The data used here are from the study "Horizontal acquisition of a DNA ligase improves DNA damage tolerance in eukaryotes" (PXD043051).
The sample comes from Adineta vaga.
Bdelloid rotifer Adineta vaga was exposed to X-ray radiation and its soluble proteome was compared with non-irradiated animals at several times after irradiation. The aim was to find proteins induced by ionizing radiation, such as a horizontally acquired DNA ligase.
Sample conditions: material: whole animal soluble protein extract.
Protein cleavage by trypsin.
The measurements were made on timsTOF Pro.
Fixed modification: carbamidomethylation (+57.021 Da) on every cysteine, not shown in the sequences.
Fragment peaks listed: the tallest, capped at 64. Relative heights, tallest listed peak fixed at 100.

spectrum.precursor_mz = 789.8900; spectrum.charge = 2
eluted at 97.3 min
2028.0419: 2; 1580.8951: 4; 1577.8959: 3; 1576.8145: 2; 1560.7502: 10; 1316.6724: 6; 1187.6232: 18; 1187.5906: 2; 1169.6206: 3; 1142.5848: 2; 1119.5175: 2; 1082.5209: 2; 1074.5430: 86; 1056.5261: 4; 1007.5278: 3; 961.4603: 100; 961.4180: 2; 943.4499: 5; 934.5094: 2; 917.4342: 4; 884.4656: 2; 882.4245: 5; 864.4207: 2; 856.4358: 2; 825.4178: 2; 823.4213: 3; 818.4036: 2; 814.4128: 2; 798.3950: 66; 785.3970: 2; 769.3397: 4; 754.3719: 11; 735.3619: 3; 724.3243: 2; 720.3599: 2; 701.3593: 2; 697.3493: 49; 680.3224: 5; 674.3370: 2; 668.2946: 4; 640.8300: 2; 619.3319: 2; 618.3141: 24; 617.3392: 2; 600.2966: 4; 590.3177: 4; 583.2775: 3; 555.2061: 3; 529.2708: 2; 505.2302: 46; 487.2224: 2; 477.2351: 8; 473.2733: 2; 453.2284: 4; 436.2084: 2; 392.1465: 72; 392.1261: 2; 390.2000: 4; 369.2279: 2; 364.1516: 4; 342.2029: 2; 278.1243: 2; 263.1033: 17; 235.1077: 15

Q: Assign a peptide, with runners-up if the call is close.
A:
  DFEILYTPFFMR (confidence 0.99)

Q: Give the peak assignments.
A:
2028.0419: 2 unassigned; 1580.8951: 4 unassigned; 1577.8959: 3 unassigned; 1576.8145: 2 unassigned; 1560.7502: 10 unassigned; 1316.6724: 6 y10+; 1187.6232: 18 y9+; 1187.5906: 2 unassigned; 1169.6206: 3 y9-H2O+; 1142.5848: 2 unassigned; 1119.5175: 2 unassigned; 1082.5209: 2 unassigned; 1074.5430: 86 y8+; 1056.5261: 4 y8-H2O+; 1007.5278: 3 unassigned; 961.4603: 100 y7+; 961.4180: 2 unassigned; 943.4499: 5 y7-H2O+; 934.5094: 2 unassigned; 917.4342: 4 unassigned; 884.4656: 2 unassigned; 882.4245: 5 b7+; 864.4207: 2 b7-H2O+; 856.4358: 2 unassigned; 825.4178: 2 unassigned; 823.4213: 3 unassigned; 818.4036: 2 unassigned; 814.4128: 2 unassigned; 798.3950: 66 y6+; 785.3970: 2 unassigned; 769.3397: 4 unassigned; 754.3719: 11 unassigned; 735.3619: 3 unassigned; 724.3243: 2 unassigned; 720.3599: 2 unassigned; 701.3593: 2 unassigned; 697.3493: 49 y5+; 680.3224: 5 y5-NH3+; 674.3370: 2 unassigned; 668.2946: 4 unassigned; 640.8300: 2 unassigned; 619.3319: 2 unassigned; 618.3141: 24 b5+; 617.3392: 2 unassigned; 600.2966: 4 y4+; 590.3177: 4 a5+; 583.2775: 3 unassigned; 555.2061: 3 unassigned; 529.2708: 2 unassigned; 505.2302: 46 b4+; 487.2224: 2 b4-H2O+; 477.2351: 8 a4+; 473.2733: 2 unassigned; 453.2284: 4 y3+; 436.2084: 2 unassigned; 392.1465: 72 b3+; 392.1261: 2 unassigned; 390.2000: 4 int FEI; 369.2279: 2 unassigned; 364.1516: 4 a3+; 342.2029: 2 unassigned; 278.1243: 2 unassigned; 263.1033: 17 b2+; 235.1077: 15 a2+

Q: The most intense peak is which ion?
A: For m/z 961.4603, the assignment is y7+: the last 7 residues (YTPFFMR), charge 1+.

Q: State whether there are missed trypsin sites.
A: No missed sites.